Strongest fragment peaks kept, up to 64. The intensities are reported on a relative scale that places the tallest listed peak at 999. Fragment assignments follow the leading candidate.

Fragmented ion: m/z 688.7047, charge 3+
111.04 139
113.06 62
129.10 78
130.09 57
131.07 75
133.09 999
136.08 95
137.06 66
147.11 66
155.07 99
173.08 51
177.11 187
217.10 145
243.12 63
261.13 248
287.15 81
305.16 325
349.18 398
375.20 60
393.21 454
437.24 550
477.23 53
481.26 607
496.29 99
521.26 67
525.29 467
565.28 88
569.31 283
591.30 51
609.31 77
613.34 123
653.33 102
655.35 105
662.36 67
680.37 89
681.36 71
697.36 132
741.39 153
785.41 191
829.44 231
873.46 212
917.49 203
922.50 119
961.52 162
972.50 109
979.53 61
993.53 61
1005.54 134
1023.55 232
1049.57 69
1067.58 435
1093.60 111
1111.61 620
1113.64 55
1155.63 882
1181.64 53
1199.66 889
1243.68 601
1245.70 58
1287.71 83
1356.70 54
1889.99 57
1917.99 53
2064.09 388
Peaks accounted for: {"y(1)": 147.11, "y(8)": 972.50, "b(4)": 496.29, "b(6)": 680.37, "b(8)": 922.50, "b(9)": 993.53, "b(17)": 1917.99, "y(1)-H2O": 129.10, "y(1)-NH3": 130.09, "y(17)-H2O": 1889.99, "b(6)-H2O": 662.36, "parent": 2064.09, "imm. Y": 136.08}
Interpretation: REPLPSLEAVYLITPSEK and a sodium ion in place of a proton (+21.982 Da), position not fixed by the fragments
Reliability: possible, 40%
Precursor neutral mass: 2063.092 Da

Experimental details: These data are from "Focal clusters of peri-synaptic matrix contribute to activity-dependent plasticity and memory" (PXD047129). The biological source of the sample is Mus musculus. Protease for the digest: trypsin. The spectra were recorded on Q Exactive HF.